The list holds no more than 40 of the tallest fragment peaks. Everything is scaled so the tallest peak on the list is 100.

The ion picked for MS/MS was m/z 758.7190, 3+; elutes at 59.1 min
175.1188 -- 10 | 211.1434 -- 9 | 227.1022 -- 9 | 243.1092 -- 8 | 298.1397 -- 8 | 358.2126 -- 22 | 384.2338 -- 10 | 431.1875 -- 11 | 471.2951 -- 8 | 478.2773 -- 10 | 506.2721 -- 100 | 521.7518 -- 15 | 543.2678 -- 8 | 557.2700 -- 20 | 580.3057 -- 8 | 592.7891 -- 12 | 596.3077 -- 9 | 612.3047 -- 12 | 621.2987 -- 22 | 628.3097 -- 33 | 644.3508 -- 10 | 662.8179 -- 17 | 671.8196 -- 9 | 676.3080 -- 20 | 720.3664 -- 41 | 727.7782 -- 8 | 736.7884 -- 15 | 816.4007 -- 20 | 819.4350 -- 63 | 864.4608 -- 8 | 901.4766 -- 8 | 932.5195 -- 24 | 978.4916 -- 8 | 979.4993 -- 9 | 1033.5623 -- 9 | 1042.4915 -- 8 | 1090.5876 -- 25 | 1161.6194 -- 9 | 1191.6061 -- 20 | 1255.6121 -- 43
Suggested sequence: QRVPYN(deam)GPEAAGTIVVDPYAR
Reliability: 0.95
Mods: deamidation on N6 | Formula: C101H156N28O32 | Monoisotopic mass: 2273.1440 Da | Precursor error: -3.9 ppm | Matched intensity: 62% | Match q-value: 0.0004 | Organism: Paracoccus denitrificans | Measured neutral mass: 2273.135 Da | Residues the ladder does not order: Q1-V3, P4-Y5, N6-G7, P8-E9, P18-A20
Fragment ions: y4 506.2721, y7 819.4350, y6 720.3664, y10 1090.5876, y8 932.5195, y5 621.2987, b10 2+ 557.2700, b7 816.4007, b13-H2O 2+ 662.8179, b9 2+ 521.7518, b11 2+ 592.7891, b3 384.2338, b5 644.3508, y1 175.1188, internal PE 227.1022, b13 2+ 671.8196, y11 1161.6194, y9 1033.5623, b9 1042.4915, internal PEA 298.1397

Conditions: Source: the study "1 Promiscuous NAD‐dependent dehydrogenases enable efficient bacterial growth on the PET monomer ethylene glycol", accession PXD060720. Species of origin: Paracoccus denitrificans SD1. The digestion used trypsin. The peptide ions were fragmented by HCD; the mass spectrometer was Orbitrap Exploris 480.